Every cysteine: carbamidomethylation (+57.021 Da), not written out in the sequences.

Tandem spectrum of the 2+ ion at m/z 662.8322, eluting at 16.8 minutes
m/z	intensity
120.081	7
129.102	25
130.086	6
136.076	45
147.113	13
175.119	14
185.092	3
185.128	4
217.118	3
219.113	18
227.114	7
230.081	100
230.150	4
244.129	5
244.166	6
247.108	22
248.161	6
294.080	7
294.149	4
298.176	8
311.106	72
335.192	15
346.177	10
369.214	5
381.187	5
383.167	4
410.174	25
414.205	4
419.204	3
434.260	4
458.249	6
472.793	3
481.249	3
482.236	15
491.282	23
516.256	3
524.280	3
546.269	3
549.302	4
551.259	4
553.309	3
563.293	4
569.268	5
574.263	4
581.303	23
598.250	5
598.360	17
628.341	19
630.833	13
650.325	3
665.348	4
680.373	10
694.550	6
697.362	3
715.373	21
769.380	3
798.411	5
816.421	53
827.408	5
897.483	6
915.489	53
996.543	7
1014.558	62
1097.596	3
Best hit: YM(+15.99)VVTSHGVSTK, 99%
Formula: C57H93N15O19S | Calculated monoisotopic mass: 1323.6493 Da | Mass error: +0.4 ppm | Taxon: Homo sapiens | Observed mass: 1323.650 Da
What each peak is:
ion	m/z
y1	147.113
y2	248.161
y3	335.192
y4	434.260
y5	491.282
y6	628.341
y7	715.373
y8	816.421
y9	915.489
y9²⁺	458.249
y10	1014.558
y11²⁺	581.303
b2	311.106
b3	410.174
y1-H2O	129.102
y1-NH3	130.086
y2-H2O	230.150
y7-H2O	697.362
y8-H2O	798.411
y9-H2O	897.483
y10-H2O	996.543
y11-CH4SO	1097.596
y11-CH4SO²⁺	549.302
b2-CH4SO	247.108
b3-CH4SO	346.177
b8-CH4SO	827.408
p-CH4SO²⁺	630.833
int(GVS)	244.129
int(SHGV)	381.187
int(TSHG)	383.167
imm. Y	136.076

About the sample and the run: The sample derives from Homo sapiens. How were the ions fragmented? By HCD.